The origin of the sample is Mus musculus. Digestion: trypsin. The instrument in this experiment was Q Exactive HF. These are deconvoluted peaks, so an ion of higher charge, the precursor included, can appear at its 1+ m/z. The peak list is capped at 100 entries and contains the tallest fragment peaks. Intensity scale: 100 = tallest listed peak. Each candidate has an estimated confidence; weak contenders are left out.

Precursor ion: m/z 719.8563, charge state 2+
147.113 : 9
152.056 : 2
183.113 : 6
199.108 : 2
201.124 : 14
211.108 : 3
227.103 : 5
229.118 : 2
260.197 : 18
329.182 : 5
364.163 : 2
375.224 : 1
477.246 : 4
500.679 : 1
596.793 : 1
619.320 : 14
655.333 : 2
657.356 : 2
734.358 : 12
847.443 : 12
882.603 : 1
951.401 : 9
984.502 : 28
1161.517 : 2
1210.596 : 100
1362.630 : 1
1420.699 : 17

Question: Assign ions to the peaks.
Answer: 147.113 = y1, 260.197 = y2, 375.224 = y3, 734.358 = y6, 847.443 = y7, 984.502 = y8, 1210.596 = y10, 655.333 = y11^2+, 229.118 = b2, 596.793 = y10-H2O^2+, 211.108 = b2-H2O, 1161.517 = b10-H2O, 201.124 = a2, 199.108 = int. PE-CO, 227.103 = int. PE, 364.163 = int. PEH, 477.246 = int. PEHI

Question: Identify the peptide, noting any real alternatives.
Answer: EVPEHITEEDLK
How sure: very strong, 99%

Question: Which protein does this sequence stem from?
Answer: tRNA methyltransferase 10 homolog C (Trmt10c, Q3UFY8), residues 102 to 113.

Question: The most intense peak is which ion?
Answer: mz=1210.596; ion=y10; description=the last 10 residues (PEHITEEDLK), charge 1+